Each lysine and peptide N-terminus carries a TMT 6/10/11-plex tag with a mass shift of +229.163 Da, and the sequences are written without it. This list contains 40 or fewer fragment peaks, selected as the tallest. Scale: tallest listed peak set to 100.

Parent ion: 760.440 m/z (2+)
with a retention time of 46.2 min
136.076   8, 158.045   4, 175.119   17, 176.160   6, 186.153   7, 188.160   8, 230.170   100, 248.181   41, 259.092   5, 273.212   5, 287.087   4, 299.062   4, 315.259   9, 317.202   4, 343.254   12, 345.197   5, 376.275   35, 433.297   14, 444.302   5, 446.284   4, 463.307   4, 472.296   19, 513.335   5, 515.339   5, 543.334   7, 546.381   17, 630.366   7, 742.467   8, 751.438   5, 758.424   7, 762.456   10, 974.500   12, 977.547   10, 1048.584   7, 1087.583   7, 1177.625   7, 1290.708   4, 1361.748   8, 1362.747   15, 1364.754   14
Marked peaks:
y1 +K: 376.28
y2 +G: 433.30
y3 +L: 546.38
y5 +SE: 762.46
y7 +SQ: 977.55
y8 +A: 1048.58
y9 +E: 1177.63
b1 +L: 343.25
b2 +E: 472.30
b3 +A: 543.33
b4 +S: 630.37
b5 +Q: 758.42
b7 +SE: 974.50
b8 +L: 1087.58
a1: 315.26
a2: 444.30
a3: 515.34
precursor-H2O++: 751.44
tag ion: 230.17
Sequence: LEASQSELGK (confidence 0.99)
Elemental formula: C60[13C]8H116N14[15N]2O22; Calculated mass: 1518.8659 Da; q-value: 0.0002; From protein: Bruchpilot, isoform N (brp, A0ACD4DAP6); Location: 1004-1013; Species: Drosophila melanogaster; Observed mass: 1518.865 Da

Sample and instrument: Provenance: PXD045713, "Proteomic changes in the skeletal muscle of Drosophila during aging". This sample is of Drosophila melanogaster origin. Sample conditions: run type: fraction series; strain: w1118; material: thorax (skeletal muscle), male; mixed conditions: age 1 week and 8 weeks; fraction: 13. Digestion was done with trypsin. Measured on Orbitrap Fusion (HCD).